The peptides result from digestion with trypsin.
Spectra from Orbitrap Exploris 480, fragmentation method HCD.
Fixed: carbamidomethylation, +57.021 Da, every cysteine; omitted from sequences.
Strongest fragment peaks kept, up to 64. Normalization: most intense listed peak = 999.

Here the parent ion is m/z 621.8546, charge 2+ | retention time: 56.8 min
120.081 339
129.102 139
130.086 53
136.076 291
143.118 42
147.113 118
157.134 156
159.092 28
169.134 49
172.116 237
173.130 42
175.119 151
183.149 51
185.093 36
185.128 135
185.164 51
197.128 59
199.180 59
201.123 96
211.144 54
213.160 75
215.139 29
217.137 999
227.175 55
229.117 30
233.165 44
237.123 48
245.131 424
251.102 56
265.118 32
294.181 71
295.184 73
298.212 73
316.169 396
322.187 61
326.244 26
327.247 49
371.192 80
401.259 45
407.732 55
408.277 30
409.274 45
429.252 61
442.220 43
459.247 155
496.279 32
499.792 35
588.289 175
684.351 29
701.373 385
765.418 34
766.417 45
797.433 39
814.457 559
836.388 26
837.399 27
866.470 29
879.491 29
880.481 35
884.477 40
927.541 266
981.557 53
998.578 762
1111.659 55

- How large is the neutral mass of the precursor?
  From (m/z − 1.00728) × 2 we get 1241.695 Da.

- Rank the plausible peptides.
  MIAILLEHFR [confident, 99%]

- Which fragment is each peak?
  120.081 imm F
157.134 internal IA-CO
175.119 y_1
185.128 internal IA
199.180 internal IL-CO
217.137 a_2
227.175 internal IL
245.131 b_2
298.212 internal IAI
316.169 b_3
322.187 y_2
401.259 a_4
407.732 y_6++
429.252 b_4
442.220 y_3-NH3
459.247 y_3
499.792 y_8++
588.289 y_4
684.351 y_5-NH3
701.373 y_5
797.433 y_6-NH3
814.457 y_6
927.541 y_7
981.557 y_8-NH3
998.578 y_8
1111.659 y_9

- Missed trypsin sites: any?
  It has none.